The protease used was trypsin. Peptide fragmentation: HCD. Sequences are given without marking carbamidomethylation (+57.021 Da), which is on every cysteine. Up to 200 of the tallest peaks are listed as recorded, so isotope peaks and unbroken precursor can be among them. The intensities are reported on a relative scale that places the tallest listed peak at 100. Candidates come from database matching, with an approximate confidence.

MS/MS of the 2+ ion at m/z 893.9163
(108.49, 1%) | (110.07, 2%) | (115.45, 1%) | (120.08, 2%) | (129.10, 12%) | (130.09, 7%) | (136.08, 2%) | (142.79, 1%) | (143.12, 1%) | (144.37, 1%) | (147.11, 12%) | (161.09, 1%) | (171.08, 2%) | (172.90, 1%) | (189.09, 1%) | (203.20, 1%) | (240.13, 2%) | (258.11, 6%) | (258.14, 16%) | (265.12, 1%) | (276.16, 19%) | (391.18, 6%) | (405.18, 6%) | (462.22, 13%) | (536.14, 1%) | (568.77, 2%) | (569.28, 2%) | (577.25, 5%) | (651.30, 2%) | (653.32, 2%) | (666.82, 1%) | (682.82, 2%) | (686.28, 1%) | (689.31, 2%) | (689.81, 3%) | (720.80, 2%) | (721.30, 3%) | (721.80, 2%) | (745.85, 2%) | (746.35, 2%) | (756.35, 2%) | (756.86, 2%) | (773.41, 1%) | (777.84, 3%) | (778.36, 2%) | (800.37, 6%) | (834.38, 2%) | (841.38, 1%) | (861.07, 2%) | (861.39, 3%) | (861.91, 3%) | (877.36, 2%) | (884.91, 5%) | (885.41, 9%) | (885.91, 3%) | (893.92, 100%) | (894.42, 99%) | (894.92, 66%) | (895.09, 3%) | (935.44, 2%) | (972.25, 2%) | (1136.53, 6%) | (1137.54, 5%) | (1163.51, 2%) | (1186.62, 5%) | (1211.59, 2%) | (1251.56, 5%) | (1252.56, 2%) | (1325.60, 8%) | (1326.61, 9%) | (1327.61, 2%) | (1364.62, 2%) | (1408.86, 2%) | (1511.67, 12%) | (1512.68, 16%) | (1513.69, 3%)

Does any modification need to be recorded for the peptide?
No modification to report.

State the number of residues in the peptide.
The peptide is 15 residues long.

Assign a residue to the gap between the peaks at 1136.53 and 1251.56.
That is a gap of 115.03, so it matches aspartate (D) (residue mass 115.03).

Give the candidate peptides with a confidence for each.
TSSFLDQRFQDADEK (99%)

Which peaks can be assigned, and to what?
120.08 -> imm(F), 129.10 -> y1-H2O, 130.09 -> y1-NH3, 147.11 -> y1, 161.09 -> a2, 171.08 -> b2-H2O, 189.09 -> b2, 258.11 -> b3-H2O, 258.14 -> y2-H2O, 276.16 -> y2, 391.18 -> y3, 405.18 -> b4-H2O, 462.22 -> y4, 568.77 -> y9^2, 569.28 -> y9^2 13C, 577.25 -> y5, 651.30 -> b6, 682.82 -> y11^2, 756.35 -> b13^2, 834.38 -> y14-H2O^2, 884.91 -> p-H2O^2, 885.41 -> p-NH3^2, 885.91 -> p-NH3^2 13C, 893.92 -> p^2, 894.42 -> p^2 13C, 894.92 -> p^2 13C2, 935.44 -> b8, 1136.53 -> y9, 1137.54 -> y9 13C, 1251.56 -> y10, 1252.56 -> y10 13C, 1325.60 -> b11, 1326.61 -> b11 13C, 1327.61 -> b11 13C2, 1364.62 -> y11, 1511.67 -> b13, 1512.68 -> b13 13C, 1513.69 -> b13 13C2

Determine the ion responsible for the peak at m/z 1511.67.
The ion at m/z 1511.67 is b13, corresponding to the first 13 residues (TSSFLDQRFQDAD), charge 1+.